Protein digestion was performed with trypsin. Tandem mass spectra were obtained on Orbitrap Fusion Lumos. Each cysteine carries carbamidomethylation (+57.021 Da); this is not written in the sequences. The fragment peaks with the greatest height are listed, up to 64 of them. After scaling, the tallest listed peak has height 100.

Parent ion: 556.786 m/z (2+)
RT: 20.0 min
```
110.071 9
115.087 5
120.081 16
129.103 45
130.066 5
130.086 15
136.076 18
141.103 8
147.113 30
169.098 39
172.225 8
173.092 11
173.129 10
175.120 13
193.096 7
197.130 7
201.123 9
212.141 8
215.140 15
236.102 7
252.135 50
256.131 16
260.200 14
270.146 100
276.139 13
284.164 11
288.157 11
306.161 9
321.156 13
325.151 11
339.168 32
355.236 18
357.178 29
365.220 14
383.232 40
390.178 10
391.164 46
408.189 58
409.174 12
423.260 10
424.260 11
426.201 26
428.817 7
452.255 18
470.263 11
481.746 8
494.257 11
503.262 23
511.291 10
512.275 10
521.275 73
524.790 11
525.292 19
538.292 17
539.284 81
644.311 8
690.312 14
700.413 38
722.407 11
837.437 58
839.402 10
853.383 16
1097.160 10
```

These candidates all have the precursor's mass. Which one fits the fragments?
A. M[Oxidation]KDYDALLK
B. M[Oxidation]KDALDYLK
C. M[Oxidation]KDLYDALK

Answer: B
Per candidate, the matched b and y ions number 7 for A, 10 for B and 7 for C.

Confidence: 99%
Fragment assignments:
| m/z | ion |
|---|---|
| 129.103 | y1-18 |
| 130.086 | y1-17 |
| 136.076 | imm(Y) |
| 147.113 | y1 |
| 212.141 | b2-64 |
| 260.200 | y2 |
| 276.139 | b2 |
| 391.164 | b3 |
| 423.260 | y3 |
| 511.291 | b5-64 |
| 524.790 | precursor-64^2+ |
| 538.292 | y4 |
| 690.312 | b6 |
| 722.407 | y6 |
| 837.437 | y7 |
| 853.383 | b7 |